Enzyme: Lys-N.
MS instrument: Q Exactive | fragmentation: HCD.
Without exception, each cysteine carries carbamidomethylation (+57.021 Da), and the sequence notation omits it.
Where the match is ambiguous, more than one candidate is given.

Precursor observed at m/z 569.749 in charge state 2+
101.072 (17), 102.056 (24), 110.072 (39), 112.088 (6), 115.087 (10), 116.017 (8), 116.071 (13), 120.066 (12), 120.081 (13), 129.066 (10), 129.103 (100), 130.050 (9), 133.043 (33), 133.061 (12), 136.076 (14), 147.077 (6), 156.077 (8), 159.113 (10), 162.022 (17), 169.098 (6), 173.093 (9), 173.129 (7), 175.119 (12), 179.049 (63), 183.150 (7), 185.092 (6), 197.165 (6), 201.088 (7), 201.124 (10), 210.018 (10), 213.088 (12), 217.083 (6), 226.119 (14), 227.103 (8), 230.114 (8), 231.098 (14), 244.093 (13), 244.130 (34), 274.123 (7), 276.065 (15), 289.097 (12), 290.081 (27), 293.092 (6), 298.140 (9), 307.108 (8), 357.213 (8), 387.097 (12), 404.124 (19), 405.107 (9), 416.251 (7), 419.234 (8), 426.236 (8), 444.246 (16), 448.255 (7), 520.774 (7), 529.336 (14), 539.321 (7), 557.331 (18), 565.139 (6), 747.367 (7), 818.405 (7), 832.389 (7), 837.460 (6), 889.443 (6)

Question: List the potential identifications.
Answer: KDTVICDQC
Probability: 0.99
Close rivals: nothing close

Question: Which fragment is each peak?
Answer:
101.072 imm. Q
133.043 imm. C(cam)
179.049 y1
226.119 b2-H2O
227.103 b2-NH3
244.130 b2
289.097 y2-H2O
290.081 y2-NH3
307.108 y2
404.124 y3-H2O
405.107 y3-NH3
416.251 a4
426.236 b4-H2O
444.246 b4
529.336 a5
539.321 b5-H2O
557.331 b5
565.139 y4-NH3
832.389 b7

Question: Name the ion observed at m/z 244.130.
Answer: The peak at m/z 244.130 comes from b2, that is, the first 2 residues (KD), charge 1+.

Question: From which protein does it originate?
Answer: SCO-spondin (BOX15_Mlig000138g1, A0A267FNX5), residues 1656 to 1664; the same sequence is also encoded elsewhere (other genes: 2).

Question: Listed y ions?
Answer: y1 and y2.